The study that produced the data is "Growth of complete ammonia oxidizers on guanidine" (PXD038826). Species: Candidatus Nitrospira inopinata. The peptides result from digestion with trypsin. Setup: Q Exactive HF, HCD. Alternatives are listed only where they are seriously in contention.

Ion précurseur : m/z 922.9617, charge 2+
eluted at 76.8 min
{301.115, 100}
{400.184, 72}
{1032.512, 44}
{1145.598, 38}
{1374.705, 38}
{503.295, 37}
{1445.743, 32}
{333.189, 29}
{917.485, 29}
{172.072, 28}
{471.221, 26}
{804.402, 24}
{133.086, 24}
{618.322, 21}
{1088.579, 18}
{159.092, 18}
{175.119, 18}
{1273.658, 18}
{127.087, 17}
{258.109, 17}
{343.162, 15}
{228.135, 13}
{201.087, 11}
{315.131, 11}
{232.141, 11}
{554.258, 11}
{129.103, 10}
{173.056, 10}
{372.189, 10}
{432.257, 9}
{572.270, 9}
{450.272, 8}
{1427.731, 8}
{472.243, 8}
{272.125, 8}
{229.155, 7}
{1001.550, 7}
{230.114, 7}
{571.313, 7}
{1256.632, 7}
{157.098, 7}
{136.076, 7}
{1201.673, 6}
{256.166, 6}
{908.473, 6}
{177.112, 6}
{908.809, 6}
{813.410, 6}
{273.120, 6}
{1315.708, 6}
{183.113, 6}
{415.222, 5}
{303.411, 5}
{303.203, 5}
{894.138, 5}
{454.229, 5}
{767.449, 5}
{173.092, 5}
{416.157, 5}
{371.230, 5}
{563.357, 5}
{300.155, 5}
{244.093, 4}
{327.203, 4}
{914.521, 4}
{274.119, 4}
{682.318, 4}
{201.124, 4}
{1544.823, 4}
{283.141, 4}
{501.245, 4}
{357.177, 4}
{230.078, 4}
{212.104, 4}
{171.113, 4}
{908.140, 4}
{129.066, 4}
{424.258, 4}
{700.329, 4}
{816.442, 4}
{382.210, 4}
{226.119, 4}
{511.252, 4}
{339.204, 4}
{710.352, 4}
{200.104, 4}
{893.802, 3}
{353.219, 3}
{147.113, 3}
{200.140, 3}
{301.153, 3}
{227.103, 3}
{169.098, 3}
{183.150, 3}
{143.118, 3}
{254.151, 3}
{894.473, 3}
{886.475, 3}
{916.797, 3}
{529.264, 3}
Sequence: (+43.01)-GAEVATQIDLWDAVTGR [0.90]
Modified residues: carbamylation on the N-terminus
Formula: C79H125N23O28
Precursor error: +1.3 ppm
Explained intensity: 66%
Bonds covered: 15 of 16
Taxon: Candidatus Nitrospira
Order not shown by the fragments: G1-A2
Peak assignments:
ion	m/z
y(1)	175.119
y(2)	232.141
y(3)	333.189
y(4)	432.257
y(5)	503.295
y(6)	618.322
y(7)	804.402
y(8)	917.485
y(9)	1032.512
y(10)	1145.598
y(11)	1273.658
y(12)	1374.705
y(13)	1445.743
y(14)	1544.823
b(2)	172.072
b(3)	301.115
b(4)	400.184
b(5)	471.221
b(6)	572.270
b(7)	700.329
b(8)	813.410
y(11)-NH3	1256.632
y(13)-H2O	1427.731
b(6)-H2O	554.258
b(7)-H2O	682.318
a(3)	273.120
a(4)	372.189
VA-CO internal	143.118
VA internal	171.113
AT internal	173.092
VT-H2O internal	183.113
AE internal	201.087
VT internal	201.124
TQ-H2O internal	212.104
TQ internal	230.114
ATQ-H2O internal	283.141
AEV internal	300.155
ATQ internal	301.153
QID internal	357.177
W immonium	159.092